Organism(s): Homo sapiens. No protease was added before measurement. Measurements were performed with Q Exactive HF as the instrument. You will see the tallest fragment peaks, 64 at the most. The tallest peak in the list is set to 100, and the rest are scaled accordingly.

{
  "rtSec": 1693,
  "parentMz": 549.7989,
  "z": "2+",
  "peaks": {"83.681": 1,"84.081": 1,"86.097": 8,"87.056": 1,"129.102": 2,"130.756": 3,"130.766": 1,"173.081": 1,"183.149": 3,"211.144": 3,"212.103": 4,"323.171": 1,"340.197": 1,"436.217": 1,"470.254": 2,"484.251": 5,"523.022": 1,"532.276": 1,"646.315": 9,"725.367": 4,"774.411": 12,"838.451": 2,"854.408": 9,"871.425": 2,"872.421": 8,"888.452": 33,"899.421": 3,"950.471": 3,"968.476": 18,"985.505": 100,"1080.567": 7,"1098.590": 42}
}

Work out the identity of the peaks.
532.28 -> y4, 646.32 -> y5 +N, 774.41 -> y6 +K, 888.45 -> y7 +N, 985.51 -> y8 +P, 211.14 -> b2 +LP, 838.45 -> b7, 484.25 -> b8^2 +E, 871.43 -> y7-NH3, 436.22 -> y7-NH3^2, 968.48 -> y8-NH3, 950.47 -> b8-NH3, 183.15 -> a2, 1098.59 -> parent, 212.10 -> internal PN, 340.20 -> internal PNK, 725.37 -> internal PNKNRD, 84.08 -> imm K-NH3, 86.10 -> imm L/I, 87.06 -> imm N

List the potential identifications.
LPNKNRDEL 99%

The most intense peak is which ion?
m/z 985.505 is labelled y8, which refers to the last 8 residues (PNKNRDEL), charge 1+.